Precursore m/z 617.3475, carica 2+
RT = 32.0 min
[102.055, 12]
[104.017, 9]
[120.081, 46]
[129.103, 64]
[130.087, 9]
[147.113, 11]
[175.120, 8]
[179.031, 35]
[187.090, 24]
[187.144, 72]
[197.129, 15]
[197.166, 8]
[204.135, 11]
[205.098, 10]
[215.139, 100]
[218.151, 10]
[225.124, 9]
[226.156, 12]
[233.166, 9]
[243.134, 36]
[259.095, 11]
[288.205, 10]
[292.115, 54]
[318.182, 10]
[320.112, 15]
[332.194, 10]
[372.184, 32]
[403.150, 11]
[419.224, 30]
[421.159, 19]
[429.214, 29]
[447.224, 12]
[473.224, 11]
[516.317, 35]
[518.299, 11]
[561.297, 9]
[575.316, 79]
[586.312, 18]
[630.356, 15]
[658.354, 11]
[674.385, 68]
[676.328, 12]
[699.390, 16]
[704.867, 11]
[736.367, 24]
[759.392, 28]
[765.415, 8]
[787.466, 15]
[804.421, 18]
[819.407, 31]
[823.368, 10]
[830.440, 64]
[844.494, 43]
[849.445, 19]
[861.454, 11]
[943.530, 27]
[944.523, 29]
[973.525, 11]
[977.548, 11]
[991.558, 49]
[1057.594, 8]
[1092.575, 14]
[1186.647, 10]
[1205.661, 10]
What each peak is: y1 +K at 147.113, y2 +G at 204.135, y4 +GA at 332.194, y5 +S at 419.224, y6 +V at 518.299, y7 +G at 575.316, y8 +V at 674.385, y9 +L at 787.466, y10 +G at 844.494, y11 +F at 991.558, b2 +EI at 243.134, b4 +FG at 447.224, y1-H2O at 129.103, y1-NH3 at 130.087, b2-H2O at 225.124, b4-H2O at 429.214, a1 at 102.055, a2 at 215.139, internal IFG at 318.182, imm F at 120.081
Candidate: EIFGLVGVSGAGK
Confidence: secure, 99%
Modified residues: none
Molecular formula: C56H92N14O17
Precursor error: +3.2 ppm
Share of listed intensity explained: 44%
Cleavages seen: 10 of 12
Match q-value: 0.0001
From protein: Methyl coenzyme M reductase, component A2 (atwA, Q6LZK7)
Protein positions: 312-324
Observed mass: 1232.680 Da
Residues whose order the peaks leave open: E1-I2, G10-A11

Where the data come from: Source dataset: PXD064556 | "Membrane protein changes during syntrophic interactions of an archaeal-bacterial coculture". Species in the dataset: Nitratidesulfovibrio vulgaris str. Hildenborough and Methanococcus maripaludis S2. The study examines how membrane proteins change when the methanogenic archaeon Methanococcus maripaludis grows in syntrophic coculture with the bacterium Desulfovibrio vulgaris. Monocultures of each partner and cocultures were grown anaerobically in CCMA medium to stationary phase, in 5 biological replicates each, and analysed by label-free proteomics. Recorded for this sample: treatment: monoculture; material: whole cells; medium: CCMA medium, anaerobic, 37 °C; time: stationary phase. Cleavage enzyme: trypsin. The measurements used Orbitrap Exploris 480 as the mass spectrometer and HCD for fragmentation.